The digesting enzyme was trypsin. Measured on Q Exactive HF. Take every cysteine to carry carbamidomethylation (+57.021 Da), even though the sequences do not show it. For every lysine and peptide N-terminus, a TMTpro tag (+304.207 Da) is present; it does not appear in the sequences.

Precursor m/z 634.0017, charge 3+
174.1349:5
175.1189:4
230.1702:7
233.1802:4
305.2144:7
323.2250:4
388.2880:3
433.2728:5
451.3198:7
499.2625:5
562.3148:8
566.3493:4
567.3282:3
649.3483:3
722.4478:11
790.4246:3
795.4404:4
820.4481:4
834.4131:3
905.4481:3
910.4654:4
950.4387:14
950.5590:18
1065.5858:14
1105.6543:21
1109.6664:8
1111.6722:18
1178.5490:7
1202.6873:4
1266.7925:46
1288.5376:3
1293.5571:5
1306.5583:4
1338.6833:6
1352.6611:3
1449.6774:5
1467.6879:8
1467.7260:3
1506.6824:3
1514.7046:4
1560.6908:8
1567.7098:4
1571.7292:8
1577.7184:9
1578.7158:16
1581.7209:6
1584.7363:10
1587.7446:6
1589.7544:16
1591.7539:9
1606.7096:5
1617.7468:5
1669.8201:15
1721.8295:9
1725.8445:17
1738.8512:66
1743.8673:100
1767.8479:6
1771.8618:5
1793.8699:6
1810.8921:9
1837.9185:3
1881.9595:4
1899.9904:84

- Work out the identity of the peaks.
  y_1 451.32
y_2 566.35
y_3 722.45
y_5 950.56
y_6 1065.59
y_9 1338.68
y_10 1467.73
b_1 433.27
b_2 562.31
b_3 649.35
b_6 950.44
b_8 1178.55
b_10 1449.68
y_4-NH3 820.45
parent 1899.99
tag ion 305.21

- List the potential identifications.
  QESADDLDRDK (0.99)

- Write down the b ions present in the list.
  b1, b2, b3, b6, b8 and b10.